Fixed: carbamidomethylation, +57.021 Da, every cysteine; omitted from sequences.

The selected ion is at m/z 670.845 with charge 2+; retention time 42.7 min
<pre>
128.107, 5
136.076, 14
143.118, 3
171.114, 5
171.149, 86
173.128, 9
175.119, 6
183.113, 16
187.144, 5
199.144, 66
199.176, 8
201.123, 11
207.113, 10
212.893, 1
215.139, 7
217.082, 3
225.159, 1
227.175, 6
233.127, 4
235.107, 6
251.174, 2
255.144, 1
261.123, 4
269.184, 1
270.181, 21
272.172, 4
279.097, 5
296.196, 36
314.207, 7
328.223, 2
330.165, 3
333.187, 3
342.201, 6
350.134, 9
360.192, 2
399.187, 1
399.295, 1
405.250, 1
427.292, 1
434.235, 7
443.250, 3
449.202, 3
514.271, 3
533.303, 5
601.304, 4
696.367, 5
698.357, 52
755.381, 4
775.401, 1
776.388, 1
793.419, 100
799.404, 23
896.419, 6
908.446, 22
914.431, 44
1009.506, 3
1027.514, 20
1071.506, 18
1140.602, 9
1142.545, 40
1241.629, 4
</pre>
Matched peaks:
m/z 793.419: y7
m/z 171.149: a2
m/z 199.144: b2
m/z 1142.545: y10
m/z 908.446: y8
m/z 270.181: b3
m/z 1071.506: y9
m/z 136.076: Imm-Y
m/z 207.113: int AY-CO
m/z 350.134: int AYD
m/z 434.235: y4
m/z 175.119: y1
m/z 235.107: int AY
m/z 279.097: int YD
m/z 696.367: y6
m/z 171.114: int VA
m/z 533.303: y5
m/z 261.123: int PY
m/z 233.127: int PY-CO
m/z 449.202: int VAYD
m/z 143.118: int VA-CO
m/z 333.187: y3
m/z 360.192: int PYV
m/z 776.388: y7-NH3
m/z 775.401: y7-H2O
Suggested sequence: VVAYDPYVTSAR - very high, 99%
Mods: none
Share of listed intensity explained: 59%
Bonds covered: 9 of 11
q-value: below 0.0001
Observed mass: 1339.675 Da
Likely interfering peptide: VTLLDTPSGGGAPR (2+), giving b2 201.123, y2 272.172, b3 314.207, b4 427.292, y6 514.271, y7 601.304, y8 698.357, y9 799.404, y10 914.431, y11 1027.514, y12 1140.602

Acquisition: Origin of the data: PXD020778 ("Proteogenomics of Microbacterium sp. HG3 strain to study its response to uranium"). The material is from Microbacterium sp. Proteins were separated by SDS-PAGE, gel bands were excised and digested with trypsin, and peptides were analysed by nanoLC-MS/MS with a 180-min gradient on a Q Exactive HF. Experimental condition: strain: HG3. The peptides result from digestion with trypsin. Recorded on Q Exactive HF.